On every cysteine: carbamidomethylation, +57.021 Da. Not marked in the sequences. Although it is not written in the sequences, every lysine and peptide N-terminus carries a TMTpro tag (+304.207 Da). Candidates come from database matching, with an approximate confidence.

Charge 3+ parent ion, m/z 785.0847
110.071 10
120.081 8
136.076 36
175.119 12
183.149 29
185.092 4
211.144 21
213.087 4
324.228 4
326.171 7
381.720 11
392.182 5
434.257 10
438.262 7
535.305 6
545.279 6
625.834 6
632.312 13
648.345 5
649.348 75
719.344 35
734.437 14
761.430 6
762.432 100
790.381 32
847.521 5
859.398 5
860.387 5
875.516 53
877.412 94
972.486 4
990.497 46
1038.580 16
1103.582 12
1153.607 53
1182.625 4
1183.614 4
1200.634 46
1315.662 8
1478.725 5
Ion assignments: y1 at 175.119 | y4 at 545.279 | y5 at 632.312 | y6 at 719.344 | y7 at 790.381 | y8 at 877.412 | y9 at 990.497 | y10 at 1103.582 | y11 at 1200.634 | y12 at 1315.662 | y13 at 1478.725 | b1 at 434.257 | b2 at 535.305 | b3 at 649.348 | b4 at 762.432 | b5 at 875.516 | b6 at 1038.580 | b7 at 1153.607 | y8-18 at 859.398 | y8-17 at 860.387 | y9-18 at 972.486 | y11-18 at 1182.625 | y11-17 at 1183.614 | a4 at 734.437 | a5 at 847.521 | int. PL-28 at 183.149 | int. DP-28 at 185.092 | int. PL at 211.144 | int. DP at 213.087 | int. PLL at 324.228 | int. DPL at 326.171 | int. LYD at 392.182 | immonium Y at 136.076
Leading candidate: ETNLLYDPLLSASSNQQR - secure
Modifications: only the fixed ones
Molecular formula: C95[13C]7H166N26[15N]2O35
Monoisotopic mass: 2352.2246 Da
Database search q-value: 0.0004
Protein: Glutamyl aminopeptidase (Enpep, P16406)
Protein positions: 361-378
Stretches of unproven order: N15-Q17

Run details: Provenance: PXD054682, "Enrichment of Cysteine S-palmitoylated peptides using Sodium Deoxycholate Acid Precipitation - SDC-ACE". Species in the dataset: Acyrthosiphon pisum and Mus musculus. The sample: material: tissue membrane protein fraction (pooled TMT mix of six tissues); tmt channels: kidney, heart, brain, liver, brown adipose tissue, white adipose tissue (2 replicates each), tissue mixture; extract: SDC-ACE enriched de-palmitoylated peptides; method: TMTpro labelling, high pH RP fractionation, Orbitrap Exploris 480, HCD; fraction: high pH fraction 04. Digestion of the proteins employed trypsin. Tandem mass spectra were obtained by HCD.